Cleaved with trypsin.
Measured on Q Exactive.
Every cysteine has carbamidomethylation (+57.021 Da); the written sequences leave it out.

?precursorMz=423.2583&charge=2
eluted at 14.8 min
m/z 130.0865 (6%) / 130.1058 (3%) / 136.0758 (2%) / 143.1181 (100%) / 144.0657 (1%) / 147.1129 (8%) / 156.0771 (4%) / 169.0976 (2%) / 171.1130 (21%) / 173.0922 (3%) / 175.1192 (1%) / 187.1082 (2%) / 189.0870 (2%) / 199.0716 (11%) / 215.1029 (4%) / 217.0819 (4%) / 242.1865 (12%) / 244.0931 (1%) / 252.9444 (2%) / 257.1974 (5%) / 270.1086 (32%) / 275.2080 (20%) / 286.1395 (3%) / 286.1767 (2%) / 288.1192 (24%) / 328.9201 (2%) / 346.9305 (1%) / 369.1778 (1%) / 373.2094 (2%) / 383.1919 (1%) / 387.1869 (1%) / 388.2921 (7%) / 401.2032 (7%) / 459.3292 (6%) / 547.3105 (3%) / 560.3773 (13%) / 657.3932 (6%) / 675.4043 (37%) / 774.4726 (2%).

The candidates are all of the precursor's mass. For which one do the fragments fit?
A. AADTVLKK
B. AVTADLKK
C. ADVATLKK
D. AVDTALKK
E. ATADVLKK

The answer is D. b and y ions with a match: 4 for A, 6 for B, 6 for C, 10 for D and 5 for E.

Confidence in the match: confident
Annotation: y1-NH3 = 130.0865, a2 = 143.1181, y1 = 147.1129, b2 = 171.1130, int TA = 173.0922, int VD-CO = 187.1082, int DT-CO = 189.0870, int DT-H2O = 199.0716, int VD = 215.1029, int DT = 217.0819, int LK = 242.1865, y2-H2O = 257.1974, int DTA-H2O = 270.1086, y2 = 275.2080, b3 = 286.1395, int TAL = 286.1767, int DTA = 288.1192, b4-H2O = 369.1778, b4 = 387.1869, y3 = 388.2921, int DTAL = 401.2032, y4 = 459.3292, y5 = 560.3773, y6-H2O = 657.3932, y6 = 675.4043, y7 = 774.4726